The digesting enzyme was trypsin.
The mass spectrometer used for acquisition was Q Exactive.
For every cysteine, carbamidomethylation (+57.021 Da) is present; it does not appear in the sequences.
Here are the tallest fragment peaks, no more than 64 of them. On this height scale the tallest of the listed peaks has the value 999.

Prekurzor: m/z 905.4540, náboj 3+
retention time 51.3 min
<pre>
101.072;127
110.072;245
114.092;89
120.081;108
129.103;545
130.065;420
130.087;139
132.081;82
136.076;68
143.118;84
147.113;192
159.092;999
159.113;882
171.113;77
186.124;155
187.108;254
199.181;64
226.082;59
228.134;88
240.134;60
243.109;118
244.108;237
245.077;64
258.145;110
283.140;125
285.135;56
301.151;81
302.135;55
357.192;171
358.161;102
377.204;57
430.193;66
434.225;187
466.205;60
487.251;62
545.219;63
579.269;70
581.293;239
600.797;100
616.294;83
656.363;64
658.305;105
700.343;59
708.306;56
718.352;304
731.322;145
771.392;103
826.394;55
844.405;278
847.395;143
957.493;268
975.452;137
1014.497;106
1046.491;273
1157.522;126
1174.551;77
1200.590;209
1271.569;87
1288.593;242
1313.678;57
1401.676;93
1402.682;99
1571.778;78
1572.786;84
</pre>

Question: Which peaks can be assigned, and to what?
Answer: 147.113 is y1 +K, 377.204 is y3 +TE, 434.225 is y4 +G, 581.293 is y5 +F, 718.352 is y6 +H, 847.395 is y7 +E, 975.452 is y8 +Q, 1046.491 is y9 +A, 1174.551 is y10 +Q, 1288.593 is y11 +N, 1401.676 is y12 +L, 1571.778 is y14 +GL, 187.108 is b2 +SV, 302.135 is b3 +D, 487.251 is b5 +GK, 616.294 is b6 +E, 731.322 is b7 +D, 844.405 is b8 +L, 957.493 is b9 +I, 1200.590 is b11 +WG, 600.797 is b11^2, 1313.678 is b12 +L, 129.103 is y1-H2O, 130.087 is y1-NH3, 258.145 is y2-H2O, 700.343 is y6-H2O, 1157.522 is y10-NH3, 579.269 is y10-NH3^2, 1271.569 is y11-NH3, 826.394 is b8-H2O, 159.113 is a2, 143.118 is int(GL-CO), 171.113 is int(GL), 186.124 is int(GK), 228.134 is int(LN), 243.109 is int(NQ), 244.108 is int(WG), 245.077 is int(ED), 285.135 is int(HF), 301.151 is int(DGK), 357.192 is int(IWG), 358.161 is int(EDL), 430.193 is int(DGKE), 466.205 is int(AQEH), 101.072 is immonium Q, 110.072 is immonium H, 120.081 is immonium F, 159.092 is immonium W, 1402.682 is y12 M+1, 1572.786 is y14 M+1

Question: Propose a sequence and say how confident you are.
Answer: SVDGKEDLIWGLLNQAQEHFGTEK
Estimated probability: 99%
Other possibilities: none

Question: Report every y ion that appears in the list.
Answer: y1, y3, y4, y5, y6, y7, y8, y9, y10, y11, y12 and y14.

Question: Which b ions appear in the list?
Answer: b2, b3, b5, b6, b7, b8, b9, b11 and b12.